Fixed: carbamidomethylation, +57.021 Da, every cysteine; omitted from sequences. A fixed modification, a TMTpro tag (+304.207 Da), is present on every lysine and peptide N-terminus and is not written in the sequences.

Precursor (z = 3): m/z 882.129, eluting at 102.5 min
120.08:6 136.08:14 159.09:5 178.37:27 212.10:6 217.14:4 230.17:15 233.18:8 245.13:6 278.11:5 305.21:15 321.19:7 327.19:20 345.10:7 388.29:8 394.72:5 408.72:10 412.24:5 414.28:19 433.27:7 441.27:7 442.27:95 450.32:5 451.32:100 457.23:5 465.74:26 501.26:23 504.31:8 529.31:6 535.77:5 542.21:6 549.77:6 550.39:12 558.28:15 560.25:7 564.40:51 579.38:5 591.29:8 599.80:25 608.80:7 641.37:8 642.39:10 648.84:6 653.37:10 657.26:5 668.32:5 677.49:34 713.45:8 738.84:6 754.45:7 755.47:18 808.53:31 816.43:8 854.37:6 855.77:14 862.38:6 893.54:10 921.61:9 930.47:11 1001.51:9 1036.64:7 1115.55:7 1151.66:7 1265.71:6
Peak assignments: 451.32 y1; 564.40 y2; 677.49 y3; 808.53 y4; 921.61 y5; 1036.64 y6; 1151.66 y7; 1265.71 y8; 442.27 b1; 653.37 b3; 327.19 b3 2+; 816.43 b4; 408.72 b4 2+; 930.47 b5; 465.74 b5 2+; 1001.51 b6; 501.26 b6 2+; 1115.55 b7; 558.28 b7 2+; 608.80 b8 2+; 862.38 b12 2+; 457.23 b5-NH3 2+; 549.77 b7-NH3 2+; 599.80 b8-H2O 2+; 738.84 b10-NH3 2+; 414.28 a1; 212.10 int(PN); 217.14 int(IM-CO); 245.13 int(IM); 278.11 int(NY); 345.10 int(NN[+0.9840]D); 560.25 int(PNYNA); 136.08 Y immonium; 305.21 cleaved tag
Rank 1: HPNYNANTYNN[+0.9840]DIMLIK, probability 0.90; alternatively HPNYNANTYN[+0.9840]NDIMLIK, probability 0.05
The doubt is over which residue is modified.
Theoretical neutral mass: 2643.3612 Da
Intensity explained: 71%
Cleavages seen: 15 of 16
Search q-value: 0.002
Source protein: trypsin (Prss3b, Q9CPN9)
Taxon: Mus musculus

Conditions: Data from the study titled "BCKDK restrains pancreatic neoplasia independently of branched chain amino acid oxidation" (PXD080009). Source species: Mus musculus. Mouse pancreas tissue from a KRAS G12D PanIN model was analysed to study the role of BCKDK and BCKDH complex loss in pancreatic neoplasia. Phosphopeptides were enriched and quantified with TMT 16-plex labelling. Pancreas ground under liquid nitrogen, lysed with SDC, S-trap tryptic digestion, TMTpro 16-plex labelling, Fe-NTA phosphopeptide enrichment, nanoLC Orbitrap Fusion Lumos with FAIMS, DDA hrMS2. Recorded for this sample: material: pancreas tissue; extract: phosphopeptide enrichment (Fe-NTA). Protease used: trypsin. Peptides were fragmented with HCD and the spectra were recorded on Orbitrap Fusion Lumos.